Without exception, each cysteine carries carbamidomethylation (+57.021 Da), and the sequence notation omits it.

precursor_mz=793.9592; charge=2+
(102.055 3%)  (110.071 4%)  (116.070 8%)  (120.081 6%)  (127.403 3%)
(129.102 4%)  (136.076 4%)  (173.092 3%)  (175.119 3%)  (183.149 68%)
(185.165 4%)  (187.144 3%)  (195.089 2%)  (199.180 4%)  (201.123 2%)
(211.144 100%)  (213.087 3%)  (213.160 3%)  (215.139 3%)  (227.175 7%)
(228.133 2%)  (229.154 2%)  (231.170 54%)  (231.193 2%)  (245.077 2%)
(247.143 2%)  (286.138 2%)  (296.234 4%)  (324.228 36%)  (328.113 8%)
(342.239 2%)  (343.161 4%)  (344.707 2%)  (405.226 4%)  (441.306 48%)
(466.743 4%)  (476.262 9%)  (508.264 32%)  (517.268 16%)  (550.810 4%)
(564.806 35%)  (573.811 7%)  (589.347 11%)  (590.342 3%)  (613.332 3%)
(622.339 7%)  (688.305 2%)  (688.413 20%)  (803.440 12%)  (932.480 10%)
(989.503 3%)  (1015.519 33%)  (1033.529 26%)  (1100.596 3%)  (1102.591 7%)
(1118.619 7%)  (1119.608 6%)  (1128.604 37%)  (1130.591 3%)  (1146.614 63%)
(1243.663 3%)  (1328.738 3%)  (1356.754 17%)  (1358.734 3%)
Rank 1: HGPLALVDETLPIIV (0.99)
Theoretical neutral mass: 1585.9079 Da | Error: -2.6 ppm | Bond coverage: 11 of 14 | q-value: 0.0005 | Protein's organism: Marchantia polymorpha
Explained peaks:
  211.144 int PL
  183.149 int PL-CO
  1146.614 b11
  231.170 y2
  441.306 y4
  1128.604 b11-H2O
  324.228 int LPI
  564.806 b11-H2O++
  1015.519 b10-H2O
  508.264 b10-H2O++
  1033.529 b10
  688.413 b7
  1356.754 b13
  517.268 b10++
  803.440 b8
  589.347 b6
  932.480 b9
  476.262 b5
  622.339 b12++
  1118.619 a11
  573.811 b11++
  227.175 int II
  110.071 Imm-H
  199.180 int II-CO
  405.226 b4
  466.743 b9++
  213.160 y2-H2O
  215.139 int TL
  102.055 Imm-E
  613.332 b12-H2O++
  187.144 int TL-CO
  1243.663 b12
  245.077 int DE
  344.707 b7++
  195.089 b2

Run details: The sample originates from Marchantia polymorpha. Peptides were produced with trypsin as the protease. Instrument used: Q Exactive. Fragmentation used: HCD.